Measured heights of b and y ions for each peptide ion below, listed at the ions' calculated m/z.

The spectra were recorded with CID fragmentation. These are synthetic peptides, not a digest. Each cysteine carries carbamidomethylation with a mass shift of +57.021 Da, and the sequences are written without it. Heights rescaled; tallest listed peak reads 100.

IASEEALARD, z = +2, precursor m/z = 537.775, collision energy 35
#1 185.128 | 8 <b2>
#2 272.160 | 2 <b3>
#3 273.156 | 1 <y5++>
#4 290.146 | 9 <y2>
#5 337.677 | 1 <y6++>
#6 361.183 | 22 <y3>
#7 401.203 | 3 <b4>
#8 402.198 | 1 <y7++>
#9 445.714 | 7 <y8++>
#10 471.256 | 100 <b9++>
#11 474.267 | 16 <y4>
#12 481.233 | 1 <y9++>
#13 530.246 | 1 <b5>
#14 545.304 | 17 <y5>
#15 601.283 | 8 <b6>
#16 674.347 | 16 <y6>
#17 714.367 | 11 <b7>
#18 785.404 | 6 <b8>
#19 803.389 | 6 <y7>
#20 890.421 | 45 <y8>
#21 941.505 | 1 <b9>
#22 961.458 | 6 <y9>

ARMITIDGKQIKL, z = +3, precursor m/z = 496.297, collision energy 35
#1 180.097 | 1 <b3++>
#2 187.144 | 3 <y3++>
#3 228.146 | 3 <b2>
#4 236.639 | 1 <b4++>
#5 251.173 | 1 <y4++>
#6 260.197 | 10 <y2>
#7 287.163 | 10 <b5++>
#8 315.221 | 2 <y5++>
#9 343.705 | 84 <b6++>
#10 343.732 | 84 <y6++>
#11 359.186 | 4 <b3>
#12 373.281 | 8 <y3>
#13 401.218 | 16 <b7++>
#14 401.245 | 16 <y7++>
#15 429.729 | 7 <b8++>
#16 457.787 | 9 <y8++>
#17 472.270 | 31 <b4>
#18 501.340 | 4 <y4>
#19 557.805 | 12 <b10++>
#20 564.853 | 3 <y10++>
#21 573.318 | 49 <b5>
#22 614.348 | 57 <b11++>
#23 629.434 | 6 <y5>
#24 678.395 | 100 <b12++>
#25 686.402 | 36 <b6>
#26 686.456 | 36 <y6>
#27 708.424 | 1 <y12++>
#28 801.429 | 78 <b7>
#29 801.483 | 78 <y7>
#30 858.450 | 7 <b8>
#31 914.567 | 3 <y8>
#32 986.545 | 5 <b9>
#33 1015.615 | 1 <y9>
#34 1114.604 | 1 <b10>
#35 1128.699 | 1 <y10>
#36 1227.688 | 1 <b11>

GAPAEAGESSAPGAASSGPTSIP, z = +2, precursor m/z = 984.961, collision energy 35
#1 297.156 | 1 <b4>
#2 316.187 | 1 <y3>
#3 417.234 | 1 <y4>
#4 426.198 | 7 <b5>
#5 497.235 | 6 <b6>
#6 514.287 | 2 <y5>
#7 554.257 | 4 <b7>
#8 571.309 | 2 <y6>
#9 658.341 | 4 <y7>
#10 683.299 | 13 <b8>
#11 745.373 | 10 <y8>
#12 770.332 | 8 <b9>
#13 816.410 | 12 <y9>
#14 857.364 | 19 <b10>
#15 887.447 | 7 <y10>
#16 928.401 | 100 <b11>
#17 944.468 | 14 <y11>
#18 1025.453 | 3 <b12>
#19 1041.521 | 47 <y12>
#20 1112.558 | 7 <y13>
#21 1153.512 | 18 <b14>
#22 1199.590 | 3 <y14>
#23 1224.549 | 14 <b15>
#24 1286.622 | 7 <y15>
#25 1311.581 | 3 <b16>
#26 1398.613 | 4 <b17>
#27 1415.665 | 2 <y16>
#28 1455.635 | 4 <b18>
#29 1472.686 | 2 <y17>
#30 1543.724 | 3 <y18>
#31 1552.687 | 1 <b19>
#32 1653.735 | 2 <b20>
#33 1672.766 | 1 <y19>
#34 1740.767 | 3 <b21>
#35 1853.851 | 2 <b22>

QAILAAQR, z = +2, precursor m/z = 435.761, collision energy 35
#1 175.119 | 10 <y1>
#2 200.103 | 11 <b2>
#3 279.672 | 7 <y5++>
#4 303.178 | 25 <y2>
#5 313.187 | 21 <b3>
#6 336.214 | 12 <y6++>
#7 371.732 | 3 <y7++>
#8 374.215 | 93 <y3>
#9 445.252 | 100 <y4>
#10 497.308 | 5 <b5>
#11 558.336 | 55 <y5>
#12 568.345 | 2 <b6>
#13 671.420 | 26 <y6>
#14 696.404 | 2 <b7>
#15 742.457 | 2 <y7>

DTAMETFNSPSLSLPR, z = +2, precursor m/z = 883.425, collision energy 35
#1 272.172 | 21 <y2>
#2 288.119 | 5 <b3>
#3 385.256 | 20 <y3>
#4 419.159 | 4 <b4>
#5 472.288 | 36 <y4>
#6 548.202 | 11 <b5>
#7 559.304 | 1 <y10++>
#8 585.372 | 16 <y5>
#9 649.250 | 13 <b6>
#10 672.404 | 7 <y6>
#11 674.349 | 4 <y12++>
#12 739.869 | 14 <y13++>
#13 769.457 | 98 <y7>
#14 775.388 | 13 <y14++>
#15 796.318 | 25 <b7>
#16 825.911 | 100 <y15++>
#17 856.489 | 62 <y8>
#18 910.361 | 19 <b8>
#19 970.532 | 57 <y9>
#20 997.393 | 42 <b9>
#21 1094.446 | 5 <b10>
#22 1117.600 | 30 <y10>
#23 1181.478 | 4 <b11>
#24 1218.648 | 32 <y11>
#25 1294.562 | 18 <b12>
#26 1347.690 | 15 <y12>
#27 1381.594 | 12 <b13>
#28 1478.731 | 6 <y13>
#29 1494.678 | 21 <b14>
#30 1549.768 | 1 <y14>
#31 1591.731 | 6 <b15>

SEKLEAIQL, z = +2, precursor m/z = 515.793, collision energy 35
#1 217.082 | 5 <b2>
#2 260.160 | 29 <y2>
#3 345.177 | 5 <b3>
#4 373.245 | 8 <y3>
#5 386.216 | 11 <b7++>
#6 444.282 | 13 <y4>
#7 450.245 | 100 <b8++>
#8 458.261 | 4 <b4>
#9 472.277 | 1 <y8++>
#10 573.324 | 2 <y5>
#11 587.304 | 21 <b5>
#12 658.341 | 14 <b6>
#13 686.408 | 4 <y6>
#14 771.425 | 64 <b7>
#15 814.503 | 8 <y7>
#16 899.483 | 18 <b8>

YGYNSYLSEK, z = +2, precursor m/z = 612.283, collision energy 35
#1 221.092 | 19 <b2>
#2 276.155 | 5 <y2>
#3 363.187 | 52 <y3>
#4 384.155 | 17 <b3>
#5 476.271 | 32 <y4>
#6 498.198 | 33 <b4>
#7 502.240 | 31 <y8++>
#8 585.230 | 14 <b5>
#9 639.335 | 44 <y5>
#10 726.367 | 73 <y6>
#11 748.294 | 5 <b6>
#12 840.410 | 100 <y7>
#13 861.378 | 13 <b7>
#14 948.410 | 3 <b8>
#15 1003.473 | 64 <y8>
#16 1060.495 | 53 <y9>
#17 1077.452 | 6 <b9>